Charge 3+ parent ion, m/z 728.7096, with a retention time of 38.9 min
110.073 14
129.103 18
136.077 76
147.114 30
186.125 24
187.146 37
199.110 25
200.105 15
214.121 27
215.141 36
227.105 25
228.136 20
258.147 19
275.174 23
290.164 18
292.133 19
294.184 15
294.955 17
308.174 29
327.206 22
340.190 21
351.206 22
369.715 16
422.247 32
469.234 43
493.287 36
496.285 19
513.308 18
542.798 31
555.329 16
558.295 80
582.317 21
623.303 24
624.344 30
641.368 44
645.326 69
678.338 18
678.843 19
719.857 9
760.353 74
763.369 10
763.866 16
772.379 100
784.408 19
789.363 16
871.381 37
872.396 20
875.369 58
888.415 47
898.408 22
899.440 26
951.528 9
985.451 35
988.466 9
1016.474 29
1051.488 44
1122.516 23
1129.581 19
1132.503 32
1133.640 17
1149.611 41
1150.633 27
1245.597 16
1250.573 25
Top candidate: TLLNAQPPVGAAYQDSPGEQK 99%
Modifications: none; Calculated monoisotopic mass: 2183.0859 Da; Share of listed intensity explained: 55%; Bonds covered: 12 of 20; Source protein: CDK5 regulatory subunit-associated protein 2 (CDK5RAP2, Q96SN8); Position in protein: 1005-1025; Residues whose order the peaks leave open: T1-L2, L3-A5, P7-V9, G10-A11, P17-E19
Matched peaks:
* 147.114 = y1
* 275.174 = y2
* 558.295 = y5
* 645.326 = y6
* 760.353 = y7
* 888.415 = y8
* 1051.488 = y9
* 1122.516 = y10
* 1250.573 = y12
* 772.379 = y15 2+
* 215.141 = b2
* 513.308 = b5
* 641.368 = b6
* 1133.640 = b12
* 129.103 = y1-H2O
* 258.147 = y2-NH3
* 871.381 = y8-NH3
* 763.369 = y15-H2O 2+
* 763.866 = y15-NH3 2+
* 496.285 = b5-NH3
* 624.344 = b6-NH3
* 187.146 = a2
* 200.105 = internal-AQ
* 228.136 = internal-LN
* 292.133 = internal-YQ
* 294.184 = internal-PPV
* 351.206 = internal-PPVG
* 422.247 = internal-QPPV
* 136.077 = immonium Y

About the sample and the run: The sample was sourced from Homo sapiens. The proteins underwent trypsin digestion. Spectra were acquired by HCD fragmentation.